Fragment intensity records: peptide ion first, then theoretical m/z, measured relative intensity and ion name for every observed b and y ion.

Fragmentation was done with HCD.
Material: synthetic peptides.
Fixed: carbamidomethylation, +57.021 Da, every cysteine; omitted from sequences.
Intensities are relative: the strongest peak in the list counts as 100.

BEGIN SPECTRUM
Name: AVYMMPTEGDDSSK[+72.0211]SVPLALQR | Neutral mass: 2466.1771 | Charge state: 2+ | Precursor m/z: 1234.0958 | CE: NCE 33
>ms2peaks
171.113 / 20 b2
175.119 / 33 y1
303.178 / 16 y2
334.176 / 87 b3
416.262 / 8 y3
465.217 / 12 b4
487.299 / 18 y4
697.436 / 100 y6
796.504 / 10 y7
883.536 / 17 y8
1026.469 / 8 b19++
1083.652 / 8 y9
1170.684 / 9 y10
1257.716 / 15 y11
1372.743 / 12 y12
1544.792 / 11 y14
1871.935 / 28 y17
END SPECTRUM

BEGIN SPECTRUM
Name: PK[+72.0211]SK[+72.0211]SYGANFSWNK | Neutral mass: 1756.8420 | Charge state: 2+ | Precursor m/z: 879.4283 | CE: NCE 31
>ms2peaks
147.113 / 44 y1
261.156 / 56 y2
298.176 / 100 b2
446.724 / 1 b7++
447.235 / 26 y3
482.243 / 5 b8++
534.267 / 44 y4
539.264 / 3 b9++
585.324 / 30 b4
612.798 / 9 b10++
672.356 / 27 b5
681.336 / 18 y5
730.844 / 1 y12++
795.378 / 18 y6
866.416 / 4 y7
892.441 / 4 b7
923.437 / 50 y8
963.478 / 7 b8
1077.521 / 13 b9
1086.500 / 17 y9
1173.532 / 28 y10
1224.589 / 6 b10
1311.622 / 17 b11
1373.648 / 17 y11
1460.680 / 38 y12
1497.701 / 3 b12
1611.744 / 1 b13
1660.797 / 4 y13
END SPECTRUM

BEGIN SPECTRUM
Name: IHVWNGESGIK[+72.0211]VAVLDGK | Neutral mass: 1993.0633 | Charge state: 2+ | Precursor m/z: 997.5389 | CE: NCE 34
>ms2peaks
147.113 / 42 y1
204.134 / 28 y2
251.150 / 100 b2
319.161 / 21 y3
350.219 / 74 b3
432.245 / 25 y4
531.314 / 11 y5
END SPECTRUM

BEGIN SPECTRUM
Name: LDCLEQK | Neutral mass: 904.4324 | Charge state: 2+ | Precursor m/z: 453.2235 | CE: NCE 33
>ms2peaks
147.113 / 72 y1
229.118 / 21 b2
275.171 / 11 y2
389.149 / 12 b3
404.214 / 39 y3
517.298 / 100 y4
END SPECTRUM